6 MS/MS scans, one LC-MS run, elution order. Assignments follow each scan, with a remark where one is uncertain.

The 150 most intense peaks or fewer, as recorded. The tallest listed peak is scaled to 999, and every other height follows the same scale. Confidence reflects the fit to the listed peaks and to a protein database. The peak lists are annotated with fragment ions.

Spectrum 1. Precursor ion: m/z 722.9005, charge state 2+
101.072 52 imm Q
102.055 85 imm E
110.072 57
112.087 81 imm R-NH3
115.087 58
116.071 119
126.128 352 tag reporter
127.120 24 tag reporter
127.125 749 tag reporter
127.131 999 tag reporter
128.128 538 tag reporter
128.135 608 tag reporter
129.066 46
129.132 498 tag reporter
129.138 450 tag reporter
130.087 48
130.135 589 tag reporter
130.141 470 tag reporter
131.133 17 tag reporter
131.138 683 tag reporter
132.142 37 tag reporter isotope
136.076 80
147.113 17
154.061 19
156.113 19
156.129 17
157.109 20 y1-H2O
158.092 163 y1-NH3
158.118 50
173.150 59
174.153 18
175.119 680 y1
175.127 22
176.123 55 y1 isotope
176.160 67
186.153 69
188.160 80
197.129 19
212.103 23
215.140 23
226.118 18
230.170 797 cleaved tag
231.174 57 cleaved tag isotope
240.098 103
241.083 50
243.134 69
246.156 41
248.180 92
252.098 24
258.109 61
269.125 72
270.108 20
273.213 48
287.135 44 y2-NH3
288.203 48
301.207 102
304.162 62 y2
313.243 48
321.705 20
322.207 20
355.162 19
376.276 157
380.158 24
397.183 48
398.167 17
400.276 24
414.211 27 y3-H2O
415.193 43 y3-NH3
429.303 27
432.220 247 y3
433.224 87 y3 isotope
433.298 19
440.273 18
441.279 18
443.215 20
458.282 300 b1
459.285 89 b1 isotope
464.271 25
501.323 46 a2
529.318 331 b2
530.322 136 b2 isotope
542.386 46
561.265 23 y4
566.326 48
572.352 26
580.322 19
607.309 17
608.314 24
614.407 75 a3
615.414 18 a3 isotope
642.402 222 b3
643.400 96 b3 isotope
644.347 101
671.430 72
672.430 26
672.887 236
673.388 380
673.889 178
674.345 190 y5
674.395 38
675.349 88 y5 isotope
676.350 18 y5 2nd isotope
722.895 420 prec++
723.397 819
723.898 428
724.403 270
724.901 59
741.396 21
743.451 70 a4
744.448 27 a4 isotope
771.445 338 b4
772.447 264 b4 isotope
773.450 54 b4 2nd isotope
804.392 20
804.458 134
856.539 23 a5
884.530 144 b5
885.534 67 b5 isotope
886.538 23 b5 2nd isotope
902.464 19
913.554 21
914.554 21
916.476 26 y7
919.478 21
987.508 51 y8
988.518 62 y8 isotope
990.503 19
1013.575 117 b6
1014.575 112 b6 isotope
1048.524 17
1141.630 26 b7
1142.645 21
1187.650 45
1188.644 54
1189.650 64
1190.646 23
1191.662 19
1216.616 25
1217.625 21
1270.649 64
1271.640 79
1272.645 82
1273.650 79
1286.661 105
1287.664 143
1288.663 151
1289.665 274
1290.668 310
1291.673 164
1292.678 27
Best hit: [TMT6plex]-K[Succinyl]ALELEQER
Chance of being right: 90%
Alternative assignments: nothing close
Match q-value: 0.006; Organism: Mus musculus; Neutral mass: 1443.786 Da

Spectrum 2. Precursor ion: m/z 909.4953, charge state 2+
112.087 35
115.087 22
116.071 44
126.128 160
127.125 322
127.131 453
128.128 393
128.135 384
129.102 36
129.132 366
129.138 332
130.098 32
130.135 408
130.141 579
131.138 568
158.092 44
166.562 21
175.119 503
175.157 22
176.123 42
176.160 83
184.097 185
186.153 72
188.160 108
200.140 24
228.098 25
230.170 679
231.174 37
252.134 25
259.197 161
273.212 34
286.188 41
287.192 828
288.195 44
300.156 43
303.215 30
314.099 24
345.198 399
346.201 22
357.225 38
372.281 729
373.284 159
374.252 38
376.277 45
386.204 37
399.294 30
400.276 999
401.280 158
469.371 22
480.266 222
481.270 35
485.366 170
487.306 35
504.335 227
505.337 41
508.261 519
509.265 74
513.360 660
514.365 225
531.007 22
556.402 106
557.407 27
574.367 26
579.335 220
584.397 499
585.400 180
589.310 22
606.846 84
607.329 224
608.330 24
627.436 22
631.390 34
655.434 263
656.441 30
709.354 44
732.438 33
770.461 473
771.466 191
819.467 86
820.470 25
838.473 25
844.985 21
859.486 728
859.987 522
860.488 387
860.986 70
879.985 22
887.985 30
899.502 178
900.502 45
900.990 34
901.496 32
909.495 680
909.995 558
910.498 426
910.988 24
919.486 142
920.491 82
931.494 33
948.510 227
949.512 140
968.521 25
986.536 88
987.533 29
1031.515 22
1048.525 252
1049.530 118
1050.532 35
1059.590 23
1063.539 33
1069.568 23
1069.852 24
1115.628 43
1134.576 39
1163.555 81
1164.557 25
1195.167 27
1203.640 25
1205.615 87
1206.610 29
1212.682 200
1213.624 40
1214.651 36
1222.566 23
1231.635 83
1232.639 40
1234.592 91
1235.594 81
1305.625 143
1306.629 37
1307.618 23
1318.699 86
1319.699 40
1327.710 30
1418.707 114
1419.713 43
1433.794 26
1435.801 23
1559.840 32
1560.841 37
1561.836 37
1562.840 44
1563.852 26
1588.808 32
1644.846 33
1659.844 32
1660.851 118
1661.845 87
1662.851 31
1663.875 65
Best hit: none found
Neutral mass: 1816.976 Da

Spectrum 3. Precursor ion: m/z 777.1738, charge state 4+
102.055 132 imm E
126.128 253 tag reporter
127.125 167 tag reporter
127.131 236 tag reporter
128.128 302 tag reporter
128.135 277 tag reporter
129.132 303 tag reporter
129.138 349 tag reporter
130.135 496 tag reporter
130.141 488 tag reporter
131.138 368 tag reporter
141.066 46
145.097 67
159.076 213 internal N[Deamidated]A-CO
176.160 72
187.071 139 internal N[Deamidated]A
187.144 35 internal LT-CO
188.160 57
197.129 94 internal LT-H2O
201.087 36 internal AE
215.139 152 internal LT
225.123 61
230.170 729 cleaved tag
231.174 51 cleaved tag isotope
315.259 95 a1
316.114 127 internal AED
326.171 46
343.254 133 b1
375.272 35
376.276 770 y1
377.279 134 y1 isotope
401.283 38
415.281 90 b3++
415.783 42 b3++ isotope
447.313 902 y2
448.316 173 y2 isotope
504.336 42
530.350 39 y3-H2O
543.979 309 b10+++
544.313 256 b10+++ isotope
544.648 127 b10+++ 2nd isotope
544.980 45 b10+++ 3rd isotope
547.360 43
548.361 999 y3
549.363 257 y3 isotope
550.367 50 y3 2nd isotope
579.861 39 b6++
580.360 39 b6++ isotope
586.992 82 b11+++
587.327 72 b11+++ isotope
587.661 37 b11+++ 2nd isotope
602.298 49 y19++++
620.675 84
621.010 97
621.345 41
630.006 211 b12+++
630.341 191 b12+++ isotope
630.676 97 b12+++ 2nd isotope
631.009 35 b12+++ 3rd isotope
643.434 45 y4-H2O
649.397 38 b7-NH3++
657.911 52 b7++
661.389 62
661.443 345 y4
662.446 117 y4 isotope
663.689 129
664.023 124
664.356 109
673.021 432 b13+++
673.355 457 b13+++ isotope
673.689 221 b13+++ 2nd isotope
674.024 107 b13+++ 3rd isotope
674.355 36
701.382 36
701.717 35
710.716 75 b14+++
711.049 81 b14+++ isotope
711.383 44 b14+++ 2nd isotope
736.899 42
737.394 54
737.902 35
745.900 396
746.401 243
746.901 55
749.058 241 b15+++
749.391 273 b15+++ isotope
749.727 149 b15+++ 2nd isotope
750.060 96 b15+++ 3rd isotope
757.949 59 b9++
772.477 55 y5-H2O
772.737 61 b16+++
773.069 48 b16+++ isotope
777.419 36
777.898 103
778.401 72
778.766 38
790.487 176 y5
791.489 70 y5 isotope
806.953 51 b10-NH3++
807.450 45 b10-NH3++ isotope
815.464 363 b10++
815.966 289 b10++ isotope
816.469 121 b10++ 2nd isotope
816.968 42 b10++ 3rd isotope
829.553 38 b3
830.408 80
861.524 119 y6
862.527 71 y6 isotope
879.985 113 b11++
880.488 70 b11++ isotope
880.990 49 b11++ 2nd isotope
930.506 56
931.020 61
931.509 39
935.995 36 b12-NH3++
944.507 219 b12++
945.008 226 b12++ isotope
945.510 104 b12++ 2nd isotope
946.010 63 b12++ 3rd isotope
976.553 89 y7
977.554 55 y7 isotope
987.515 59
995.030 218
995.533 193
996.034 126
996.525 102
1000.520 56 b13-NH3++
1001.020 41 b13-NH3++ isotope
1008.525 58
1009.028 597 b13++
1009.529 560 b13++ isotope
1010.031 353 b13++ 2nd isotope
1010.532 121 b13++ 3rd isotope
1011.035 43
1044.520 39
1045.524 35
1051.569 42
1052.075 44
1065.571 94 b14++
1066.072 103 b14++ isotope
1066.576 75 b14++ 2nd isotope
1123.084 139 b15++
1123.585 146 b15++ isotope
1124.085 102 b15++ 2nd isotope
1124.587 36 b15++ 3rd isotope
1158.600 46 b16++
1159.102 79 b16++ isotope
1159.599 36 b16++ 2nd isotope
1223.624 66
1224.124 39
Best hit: [TMT6plex]-IK[TMT6plex]EVTERAEDEEEIN[Deamidated]AELTAK[TMT6plex]
Chance of being right: 99%
Alternative assignments: nothing close
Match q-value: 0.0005; Neutral mass: 3104.666 Da

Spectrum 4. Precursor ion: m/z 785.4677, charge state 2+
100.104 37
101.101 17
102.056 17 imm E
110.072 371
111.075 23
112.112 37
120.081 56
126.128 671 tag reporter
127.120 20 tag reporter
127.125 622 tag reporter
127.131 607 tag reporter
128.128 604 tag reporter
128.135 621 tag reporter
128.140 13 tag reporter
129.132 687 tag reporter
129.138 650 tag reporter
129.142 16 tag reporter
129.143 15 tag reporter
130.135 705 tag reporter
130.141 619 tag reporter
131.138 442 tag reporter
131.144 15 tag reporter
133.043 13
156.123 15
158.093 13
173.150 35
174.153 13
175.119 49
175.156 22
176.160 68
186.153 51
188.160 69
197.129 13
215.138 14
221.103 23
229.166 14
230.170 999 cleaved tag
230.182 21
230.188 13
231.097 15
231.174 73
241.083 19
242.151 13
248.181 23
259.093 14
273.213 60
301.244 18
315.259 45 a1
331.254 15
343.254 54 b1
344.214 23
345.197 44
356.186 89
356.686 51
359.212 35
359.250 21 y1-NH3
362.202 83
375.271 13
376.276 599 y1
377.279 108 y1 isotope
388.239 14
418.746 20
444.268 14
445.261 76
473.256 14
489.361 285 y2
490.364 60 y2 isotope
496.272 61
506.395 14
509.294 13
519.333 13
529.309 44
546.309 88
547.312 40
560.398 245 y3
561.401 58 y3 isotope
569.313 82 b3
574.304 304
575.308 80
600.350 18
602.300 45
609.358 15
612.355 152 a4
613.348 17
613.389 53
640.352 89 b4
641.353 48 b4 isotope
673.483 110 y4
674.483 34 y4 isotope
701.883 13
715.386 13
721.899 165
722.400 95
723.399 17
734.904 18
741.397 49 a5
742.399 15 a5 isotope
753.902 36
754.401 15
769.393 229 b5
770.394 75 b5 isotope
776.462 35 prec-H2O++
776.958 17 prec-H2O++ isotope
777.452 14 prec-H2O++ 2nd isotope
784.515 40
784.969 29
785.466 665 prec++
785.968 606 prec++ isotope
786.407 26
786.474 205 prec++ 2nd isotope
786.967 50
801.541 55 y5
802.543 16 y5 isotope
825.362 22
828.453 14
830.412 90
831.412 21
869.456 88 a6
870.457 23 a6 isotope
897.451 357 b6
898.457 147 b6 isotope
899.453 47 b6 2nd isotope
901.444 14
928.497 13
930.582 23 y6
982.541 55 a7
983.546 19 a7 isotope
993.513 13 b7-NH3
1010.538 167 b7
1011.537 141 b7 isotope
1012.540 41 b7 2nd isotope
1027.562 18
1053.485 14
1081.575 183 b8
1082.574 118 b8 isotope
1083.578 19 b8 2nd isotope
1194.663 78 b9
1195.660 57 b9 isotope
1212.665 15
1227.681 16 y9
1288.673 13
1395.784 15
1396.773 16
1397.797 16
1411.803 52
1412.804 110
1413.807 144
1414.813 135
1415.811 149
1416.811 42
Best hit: [TMT6plex]-LD[Dehydrated]EAEQLALK[TMT6plex]
Chance of being right: 40%
Alternative assignments: [TMT6plex]-LD[Dehydrated]EAEQIALK[TMT6plex] (40%); [TMT6plex]-LDE[Dehydrated]AEQLALK[TMT6plex] (5%)
Neutral mass: 1568.921 Da

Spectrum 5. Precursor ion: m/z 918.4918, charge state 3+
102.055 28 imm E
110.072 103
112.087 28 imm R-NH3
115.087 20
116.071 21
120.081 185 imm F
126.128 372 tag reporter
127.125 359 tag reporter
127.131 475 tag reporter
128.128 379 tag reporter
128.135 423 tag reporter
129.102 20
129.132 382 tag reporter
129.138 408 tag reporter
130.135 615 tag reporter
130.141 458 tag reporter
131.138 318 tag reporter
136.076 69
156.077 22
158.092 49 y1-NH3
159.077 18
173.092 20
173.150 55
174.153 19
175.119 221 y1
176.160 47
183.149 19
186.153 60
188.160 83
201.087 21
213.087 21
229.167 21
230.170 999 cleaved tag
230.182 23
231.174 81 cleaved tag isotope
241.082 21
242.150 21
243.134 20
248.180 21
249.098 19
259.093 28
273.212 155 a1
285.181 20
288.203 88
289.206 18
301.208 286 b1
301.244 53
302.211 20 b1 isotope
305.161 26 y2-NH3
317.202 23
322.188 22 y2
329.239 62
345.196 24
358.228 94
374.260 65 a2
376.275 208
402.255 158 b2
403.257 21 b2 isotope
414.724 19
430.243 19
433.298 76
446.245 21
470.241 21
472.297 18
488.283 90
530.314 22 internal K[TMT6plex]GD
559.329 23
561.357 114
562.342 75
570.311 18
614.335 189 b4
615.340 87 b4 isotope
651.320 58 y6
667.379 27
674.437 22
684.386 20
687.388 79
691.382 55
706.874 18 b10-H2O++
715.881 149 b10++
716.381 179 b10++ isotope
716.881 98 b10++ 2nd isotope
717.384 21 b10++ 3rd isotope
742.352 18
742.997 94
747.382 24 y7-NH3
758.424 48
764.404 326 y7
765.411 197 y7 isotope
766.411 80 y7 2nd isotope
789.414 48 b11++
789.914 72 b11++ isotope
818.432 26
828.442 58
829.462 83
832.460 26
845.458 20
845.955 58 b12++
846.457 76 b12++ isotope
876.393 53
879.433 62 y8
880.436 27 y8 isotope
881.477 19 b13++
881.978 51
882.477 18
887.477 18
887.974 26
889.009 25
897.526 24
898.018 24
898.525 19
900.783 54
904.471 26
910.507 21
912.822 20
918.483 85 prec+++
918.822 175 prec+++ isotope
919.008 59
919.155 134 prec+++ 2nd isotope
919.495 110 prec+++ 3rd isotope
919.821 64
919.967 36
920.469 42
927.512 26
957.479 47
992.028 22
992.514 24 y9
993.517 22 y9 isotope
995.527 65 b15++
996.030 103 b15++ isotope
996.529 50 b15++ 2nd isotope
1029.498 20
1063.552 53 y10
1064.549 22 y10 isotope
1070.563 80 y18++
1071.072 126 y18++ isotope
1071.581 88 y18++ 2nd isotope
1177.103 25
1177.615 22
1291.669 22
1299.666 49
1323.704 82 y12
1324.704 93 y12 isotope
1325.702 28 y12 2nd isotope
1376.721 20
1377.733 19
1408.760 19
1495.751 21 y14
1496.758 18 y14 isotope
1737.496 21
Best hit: [TMT6plex]-ATPDGTEK[TMT6plex]GDFLALDLGGTNFR
Chance of being right: 99%
Alternative assignments: nothing close
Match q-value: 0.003; Organism: Mus musculus; Neutral mass: 2752.454 Da

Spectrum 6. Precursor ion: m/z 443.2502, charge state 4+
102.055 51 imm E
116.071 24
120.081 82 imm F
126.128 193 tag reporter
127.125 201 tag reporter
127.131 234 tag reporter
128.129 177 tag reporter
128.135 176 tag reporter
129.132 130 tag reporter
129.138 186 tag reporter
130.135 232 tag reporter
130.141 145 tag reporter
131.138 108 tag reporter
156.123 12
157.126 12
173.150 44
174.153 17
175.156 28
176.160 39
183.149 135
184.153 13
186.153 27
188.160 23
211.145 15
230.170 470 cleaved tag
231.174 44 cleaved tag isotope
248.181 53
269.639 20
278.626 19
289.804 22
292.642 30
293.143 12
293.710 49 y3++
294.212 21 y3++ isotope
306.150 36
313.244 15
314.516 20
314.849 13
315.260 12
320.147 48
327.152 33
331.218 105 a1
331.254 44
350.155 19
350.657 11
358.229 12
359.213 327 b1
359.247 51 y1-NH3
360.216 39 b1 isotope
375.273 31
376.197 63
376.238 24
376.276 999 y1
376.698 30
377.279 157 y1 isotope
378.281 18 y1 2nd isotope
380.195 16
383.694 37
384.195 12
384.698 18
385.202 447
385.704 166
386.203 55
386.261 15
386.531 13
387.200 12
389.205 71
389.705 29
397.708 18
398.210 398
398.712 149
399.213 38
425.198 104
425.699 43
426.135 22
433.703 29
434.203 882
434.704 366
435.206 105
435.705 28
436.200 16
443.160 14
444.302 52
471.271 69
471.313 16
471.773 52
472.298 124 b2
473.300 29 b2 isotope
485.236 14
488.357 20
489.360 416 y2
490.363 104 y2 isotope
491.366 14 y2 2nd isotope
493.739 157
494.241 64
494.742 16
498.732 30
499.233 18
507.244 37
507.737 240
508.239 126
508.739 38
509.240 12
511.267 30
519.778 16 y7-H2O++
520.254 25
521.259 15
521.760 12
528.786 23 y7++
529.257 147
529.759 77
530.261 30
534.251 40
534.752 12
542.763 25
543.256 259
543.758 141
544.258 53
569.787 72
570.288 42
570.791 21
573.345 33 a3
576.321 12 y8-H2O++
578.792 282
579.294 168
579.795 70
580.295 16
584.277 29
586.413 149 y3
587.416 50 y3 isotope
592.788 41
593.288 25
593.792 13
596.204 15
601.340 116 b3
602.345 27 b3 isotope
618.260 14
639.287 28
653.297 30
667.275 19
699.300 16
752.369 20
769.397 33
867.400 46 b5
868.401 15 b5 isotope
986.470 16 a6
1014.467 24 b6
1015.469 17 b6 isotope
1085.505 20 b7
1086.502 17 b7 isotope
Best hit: [TMT6plex]-EIELDFAVPLK[TMT6plex] + a calcium ion in place of two protons (+37.947 Da) (site open)
Chance of being right: 90%
Alternative assignments: nothing close
Organism: Mus musculus; Neutral mass: 1768.972 Da

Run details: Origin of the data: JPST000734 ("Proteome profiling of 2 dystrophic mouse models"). The material is from Mus musculus. Muscle cryosections lysed in SDS, filter-aided digestion with trypsin, TMT10plex labelling, IPG-IEF pH 3.7-4.9 peptide fractionation; nanoLC C18 with DMSO/formic acid gradient, Q Exactive data-dependent top-5 HCD. Sample conditions: strain: C57BL/6 background; material: tibialis anterior muscle; health: mixed: healthy and Duchenne muscular dystrophy models; time: 80 weeks of age; multiplexed genotypes: wild type, mdx, mdx52 (3 mice each); fraction: IEF fraction 25. Digest: trypsin. Instrument used: Q Exactive. Fragmentation used: HCD.